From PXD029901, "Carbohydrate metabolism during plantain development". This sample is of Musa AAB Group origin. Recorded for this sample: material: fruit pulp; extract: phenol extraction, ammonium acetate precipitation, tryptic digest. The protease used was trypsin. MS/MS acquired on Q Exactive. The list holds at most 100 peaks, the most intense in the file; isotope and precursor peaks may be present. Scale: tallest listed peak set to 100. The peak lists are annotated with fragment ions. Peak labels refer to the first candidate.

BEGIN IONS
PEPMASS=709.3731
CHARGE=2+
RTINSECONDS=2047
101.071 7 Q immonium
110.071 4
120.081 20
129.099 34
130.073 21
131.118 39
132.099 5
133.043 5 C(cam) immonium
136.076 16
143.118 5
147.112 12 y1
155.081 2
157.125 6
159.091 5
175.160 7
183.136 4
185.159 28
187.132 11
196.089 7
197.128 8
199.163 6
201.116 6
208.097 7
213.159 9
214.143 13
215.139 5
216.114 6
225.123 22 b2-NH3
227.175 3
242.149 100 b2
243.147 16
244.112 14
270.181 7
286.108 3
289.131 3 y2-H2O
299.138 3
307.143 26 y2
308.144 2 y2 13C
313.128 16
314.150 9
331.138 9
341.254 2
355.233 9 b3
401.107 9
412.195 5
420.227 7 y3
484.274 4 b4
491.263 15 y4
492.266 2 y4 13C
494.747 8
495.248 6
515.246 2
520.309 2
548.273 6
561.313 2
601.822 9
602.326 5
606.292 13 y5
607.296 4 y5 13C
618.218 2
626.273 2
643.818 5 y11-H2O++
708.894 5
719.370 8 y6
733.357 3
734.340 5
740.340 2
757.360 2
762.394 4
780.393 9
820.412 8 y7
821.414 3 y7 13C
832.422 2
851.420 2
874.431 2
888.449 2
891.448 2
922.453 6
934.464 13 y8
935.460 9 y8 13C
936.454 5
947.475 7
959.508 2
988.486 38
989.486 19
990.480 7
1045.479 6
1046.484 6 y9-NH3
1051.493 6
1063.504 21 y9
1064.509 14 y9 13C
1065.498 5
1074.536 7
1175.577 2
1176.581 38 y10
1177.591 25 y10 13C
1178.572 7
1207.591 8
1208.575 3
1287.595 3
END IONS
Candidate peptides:
#1 LQIENTLDAIC[+57.0215]K	99%
Mods: carbamidomethylation on C11
Calculated mass: 1416.7283 Da
Precursor mass error: +2.4 ppm
Bond coverage: 10 of 11
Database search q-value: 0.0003
Residues the ladder does not order: L1-Q2